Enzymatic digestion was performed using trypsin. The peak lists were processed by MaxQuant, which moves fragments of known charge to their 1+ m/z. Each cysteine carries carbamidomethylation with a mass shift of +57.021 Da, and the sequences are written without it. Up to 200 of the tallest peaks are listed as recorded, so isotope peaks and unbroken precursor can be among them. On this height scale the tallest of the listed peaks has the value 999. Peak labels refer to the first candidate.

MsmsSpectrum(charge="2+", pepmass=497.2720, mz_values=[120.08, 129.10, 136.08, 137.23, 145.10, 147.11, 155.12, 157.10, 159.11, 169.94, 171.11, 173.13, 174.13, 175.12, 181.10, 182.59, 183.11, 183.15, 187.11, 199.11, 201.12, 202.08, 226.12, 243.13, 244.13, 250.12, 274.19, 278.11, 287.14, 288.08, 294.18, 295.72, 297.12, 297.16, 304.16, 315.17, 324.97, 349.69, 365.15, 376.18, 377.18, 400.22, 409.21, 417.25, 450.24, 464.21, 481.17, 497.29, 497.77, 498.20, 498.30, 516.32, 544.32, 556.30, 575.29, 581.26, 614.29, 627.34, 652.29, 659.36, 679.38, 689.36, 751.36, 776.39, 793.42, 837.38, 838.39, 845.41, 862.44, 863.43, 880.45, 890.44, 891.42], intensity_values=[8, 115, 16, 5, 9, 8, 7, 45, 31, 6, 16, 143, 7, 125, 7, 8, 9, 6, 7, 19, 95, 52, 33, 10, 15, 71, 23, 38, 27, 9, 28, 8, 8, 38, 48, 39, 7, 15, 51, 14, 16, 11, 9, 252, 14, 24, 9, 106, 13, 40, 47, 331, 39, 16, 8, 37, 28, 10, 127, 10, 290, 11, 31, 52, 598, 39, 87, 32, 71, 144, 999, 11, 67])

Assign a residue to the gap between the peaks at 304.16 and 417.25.
They sit 113.09 apart, and that matches leucine or isoleucine (L/I) (residue mass 113.08).

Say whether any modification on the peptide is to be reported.
No reportable modification.

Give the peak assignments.
  175.12 y1
  304.16 y2
  417.25 y3
  516.32 y4
  679.38 y5
  793.42 y6
  880.45 y7
  201.12 b2
  315.17 b3
  287.14 y2-NH3
  400.22 y3-NH3
  498.30 y4-H2O
  776.39 y6-NH3
  862.44 y7-H2O
  863.43 y7-NH3
  183.11 b2-H2O
  297.16 b3-H2O
  173.13 a2
  202.08 internal SN
  243.13 internal IE
  250.12 internal NY-CO
  278.11 internal NY
  365.15 internal SNY
  377.18 internal NYV
  464.21 internal SNYV
  136.08 Imm-Y
  174.13 a2 M+1

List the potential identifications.
ISNYVIER (0.99)

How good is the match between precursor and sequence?
Error in ppm: +0.4 (calculated m/z 497.2718).

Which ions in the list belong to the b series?
b2 and b3.